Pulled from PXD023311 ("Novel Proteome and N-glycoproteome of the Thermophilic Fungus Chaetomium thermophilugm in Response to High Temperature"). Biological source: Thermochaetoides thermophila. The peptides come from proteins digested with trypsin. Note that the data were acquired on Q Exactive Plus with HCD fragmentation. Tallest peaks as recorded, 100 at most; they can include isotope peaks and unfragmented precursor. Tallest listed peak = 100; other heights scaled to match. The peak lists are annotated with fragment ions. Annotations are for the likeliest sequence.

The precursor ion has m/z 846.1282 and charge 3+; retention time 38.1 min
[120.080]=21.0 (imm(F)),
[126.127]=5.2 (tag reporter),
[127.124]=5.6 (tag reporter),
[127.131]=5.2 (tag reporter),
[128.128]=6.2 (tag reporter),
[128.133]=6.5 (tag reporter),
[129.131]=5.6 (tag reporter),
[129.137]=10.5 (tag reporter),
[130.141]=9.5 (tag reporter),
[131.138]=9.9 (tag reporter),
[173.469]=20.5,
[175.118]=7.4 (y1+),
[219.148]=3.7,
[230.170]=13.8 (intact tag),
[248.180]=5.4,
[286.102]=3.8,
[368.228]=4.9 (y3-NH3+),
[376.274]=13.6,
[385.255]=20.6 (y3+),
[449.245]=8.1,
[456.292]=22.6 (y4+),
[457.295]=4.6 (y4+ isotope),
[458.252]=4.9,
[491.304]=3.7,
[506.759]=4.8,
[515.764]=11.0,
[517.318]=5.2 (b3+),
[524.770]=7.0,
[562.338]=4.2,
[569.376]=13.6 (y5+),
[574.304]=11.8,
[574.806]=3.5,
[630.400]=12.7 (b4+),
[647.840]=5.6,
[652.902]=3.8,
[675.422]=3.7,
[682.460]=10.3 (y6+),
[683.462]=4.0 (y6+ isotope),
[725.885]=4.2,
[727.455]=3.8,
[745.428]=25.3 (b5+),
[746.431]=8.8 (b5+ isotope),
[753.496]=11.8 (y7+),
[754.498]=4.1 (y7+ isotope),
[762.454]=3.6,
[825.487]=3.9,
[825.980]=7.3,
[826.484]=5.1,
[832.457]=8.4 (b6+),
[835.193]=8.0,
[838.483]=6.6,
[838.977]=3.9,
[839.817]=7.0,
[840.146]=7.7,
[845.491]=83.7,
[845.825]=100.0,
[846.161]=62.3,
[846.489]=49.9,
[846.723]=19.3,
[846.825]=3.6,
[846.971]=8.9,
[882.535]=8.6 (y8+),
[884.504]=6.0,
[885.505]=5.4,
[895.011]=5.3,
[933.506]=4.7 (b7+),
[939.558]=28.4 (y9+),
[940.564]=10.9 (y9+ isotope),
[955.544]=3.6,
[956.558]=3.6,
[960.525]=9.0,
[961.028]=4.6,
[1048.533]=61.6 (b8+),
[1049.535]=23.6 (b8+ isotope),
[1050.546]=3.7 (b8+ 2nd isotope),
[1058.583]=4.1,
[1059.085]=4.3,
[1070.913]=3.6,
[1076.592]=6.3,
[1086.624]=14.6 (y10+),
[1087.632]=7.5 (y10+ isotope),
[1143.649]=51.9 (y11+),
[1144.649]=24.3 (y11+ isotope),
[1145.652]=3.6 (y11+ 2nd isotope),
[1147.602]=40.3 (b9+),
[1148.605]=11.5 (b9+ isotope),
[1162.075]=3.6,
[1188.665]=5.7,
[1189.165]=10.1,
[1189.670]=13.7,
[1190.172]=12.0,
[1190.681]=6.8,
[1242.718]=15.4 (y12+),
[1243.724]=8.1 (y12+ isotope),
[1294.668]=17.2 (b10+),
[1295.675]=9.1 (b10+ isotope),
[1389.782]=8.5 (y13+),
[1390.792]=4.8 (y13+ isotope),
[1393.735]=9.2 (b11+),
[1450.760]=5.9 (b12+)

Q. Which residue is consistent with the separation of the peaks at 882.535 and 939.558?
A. The observed gap, 57.023, agrees with the residue mass of glycine (G), 57.021.

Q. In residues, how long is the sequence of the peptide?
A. It contains 22 residues.

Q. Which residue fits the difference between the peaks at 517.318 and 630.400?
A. Observed difference: 113.082. Matching residue: leucine or isoleucine (L/I). Residue mass: 113.084.

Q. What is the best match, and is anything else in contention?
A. [TMT6plex]-LSSIDSTDVFVGFGEALLAPLR
Confidence in the match: 99%